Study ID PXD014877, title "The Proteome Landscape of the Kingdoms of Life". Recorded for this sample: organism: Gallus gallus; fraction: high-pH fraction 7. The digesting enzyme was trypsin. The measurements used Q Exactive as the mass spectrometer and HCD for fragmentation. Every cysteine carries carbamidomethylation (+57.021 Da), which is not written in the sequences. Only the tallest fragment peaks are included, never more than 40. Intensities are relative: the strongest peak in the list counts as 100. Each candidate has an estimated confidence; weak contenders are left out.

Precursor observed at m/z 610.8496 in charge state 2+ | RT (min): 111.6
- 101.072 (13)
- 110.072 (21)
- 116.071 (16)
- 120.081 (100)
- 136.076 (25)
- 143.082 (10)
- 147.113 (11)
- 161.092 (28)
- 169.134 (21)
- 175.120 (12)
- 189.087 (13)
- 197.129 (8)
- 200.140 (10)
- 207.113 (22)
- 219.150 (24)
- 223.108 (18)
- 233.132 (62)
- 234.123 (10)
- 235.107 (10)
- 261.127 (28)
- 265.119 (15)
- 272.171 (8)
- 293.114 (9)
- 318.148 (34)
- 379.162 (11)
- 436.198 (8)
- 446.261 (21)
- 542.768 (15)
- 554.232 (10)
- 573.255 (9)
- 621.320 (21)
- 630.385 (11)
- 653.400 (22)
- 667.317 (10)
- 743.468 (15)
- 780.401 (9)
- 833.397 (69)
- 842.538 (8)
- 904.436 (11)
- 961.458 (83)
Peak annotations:
y1 +K: 147.113
y4 +PTT: 446.261
y6 +AL: 630.385
y7 +I: 743.468
y8 +V: 842.538
b3 +SYQ: 379.162
a2: 223.108
Q immonium: 101.072
Y immonium: 136.076
Hits:
1. SYQVIALPTTK, probable, 85%
2. something else, unlikely, 15%
PTMs: none | Calculated mass: 1219.6812 Da | Precursor mass error: +2.8 ppm | Residues the ladder does not order: S1-Q3, A6-L7, P8-T10